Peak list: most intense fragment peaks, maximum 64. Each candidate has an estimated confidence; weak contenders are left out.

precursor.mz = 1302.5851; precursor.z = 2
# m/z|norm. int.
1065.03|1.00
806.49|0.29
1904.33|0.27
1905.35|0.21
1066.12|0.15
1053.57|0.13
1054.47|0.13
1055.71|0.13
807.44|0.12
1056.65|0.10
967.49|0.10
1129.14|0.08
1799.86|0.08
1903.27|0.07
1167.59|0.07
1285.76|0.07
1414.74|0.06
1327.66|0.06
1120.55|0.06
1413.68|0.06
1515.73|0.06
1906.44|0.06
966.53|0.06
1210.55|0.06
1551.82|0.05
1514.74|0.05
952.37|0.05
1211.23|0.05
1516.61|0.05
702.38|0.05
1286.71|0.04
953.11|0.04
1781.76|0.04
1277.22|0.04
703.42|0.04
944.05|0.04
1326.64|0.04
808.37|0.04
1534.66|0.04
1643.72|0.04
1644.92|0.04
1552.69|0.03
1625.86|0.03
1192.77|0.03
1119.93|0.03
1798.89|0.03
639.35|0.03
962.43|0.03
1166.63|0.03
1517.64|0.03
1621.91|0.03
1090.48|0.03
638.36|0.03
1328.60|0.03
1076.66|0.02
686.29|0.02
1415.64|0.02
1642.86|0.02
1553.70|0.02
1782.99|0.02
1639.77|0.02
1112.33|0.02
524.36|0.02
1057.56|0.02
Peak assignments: 524.36 y4; 638.36 y5 +N; 806.49 y7 +PA; 966.53 y8 +C[Carbamidomethyl]; 1053.57 y9 +S; 1166.63 y10 +I; 1326.64 y11 +C[Carbamidomethyl]; 1413.68 y12 +S; 1514.74 y13 +T; 1642.86 y14 +Q; 702.38 b6; 962.43 b8 +PY; 1090.48 b9 +Q; 1551.82 b13; 1798.89 b15 +SC[Carbamidomethyl]; 1625.86 y14-NH3; 1534.66 b13-NH3; 1621.91 b14-NH3; 1781.76 b15-NH3; 807.44 y7 iso1; 1414.74 y12 iso1; 1515.73 y13 iso1; 1552.69 b13 iso1
Putative peptide: GQYQPQPYQTSC[Carbamidomethyl]ISC[Carbamidomethyl]PANTFTR
Reliability: 0.99
Molecular formula: C111H166N32O37S2
Calculated mass: 2603.1533 Da
Intensity explained: 27%
Bond coverage: 11 of 21
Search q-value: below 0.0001
Neutral mass: 2603.156 Da
Residues the ladder does not order: G1-Q6, P7-Y8, P16-A17, T19-R22

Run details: This one is from Magallana gigas. Sample details: material: gill mitochondria; extract: phosphoprotein-enriched mitochondrial proteins. The proteins were cleaved with trypsin. Fragments were measured at unit resolution, so match them within 0.5 m/z.